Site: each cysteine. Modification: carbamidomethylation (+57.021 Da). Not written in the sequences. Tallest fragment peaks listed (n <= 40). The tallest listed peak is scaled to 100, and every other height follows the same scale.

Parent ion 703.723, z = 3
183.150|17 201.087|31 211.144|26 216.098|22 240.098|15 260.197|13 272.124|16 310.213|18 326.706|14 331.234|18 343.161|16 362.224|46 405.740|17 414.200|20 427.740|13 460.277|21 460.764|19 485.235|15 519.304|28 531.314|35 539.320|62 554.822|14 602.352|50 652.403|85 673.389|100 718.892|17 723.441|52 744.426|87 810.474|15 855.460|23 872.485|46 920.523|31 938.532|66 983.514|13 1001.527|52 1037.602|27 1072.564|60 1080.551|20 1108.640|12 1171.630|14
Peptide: PLVTQIASQVAEQAAAAEAIK
Confidence: very strong
Calculated mass: 2108.1477 Da | Share of listed intensity explained: 82% | Cleavages seen: 17 of 20 | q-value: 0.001 | Species: Chlamydomonas reinhardtii
Annotation: 183.150 [a2+]; 201.087 [int. AE]; 211.144 [b2+]; 216.098 [int. SQ]; 260.197 [y2+]; 272.124 [int. AAE]; 310.213 [b3+]; 331.234 [y3+]; 343.161 [int. AAAE]; 427.740 [y9-H2O++]; 460.277 [y4+]; 531.314 [y5+]; 539.320 [b5+]; 602.352 [y6+]; 652.403 [b6+]; 673.389 [y7+]; 723.441 [b7+]; 744.426 [y8+]; 810.474 [b8+]; 855.460 [y9-NH3+]; 872.485 [y9+]; 920.523 [b9-H2O+]; 938.532 [b9+]; 983.514 [y10-H2O+]; 1001.527 [y10+]; 1037.602 [b10+]; 1072.564 [y11+]; 1108.640 [b11+]; 1171.630 [y12+]

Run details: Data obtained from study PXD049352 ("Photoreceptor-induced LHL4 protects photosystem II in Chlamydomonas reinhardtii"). The sample originates from Chlamydomonas reinhardtii. The protease here was trypsin. The peptides were measured on Orbitrap Exploris 480.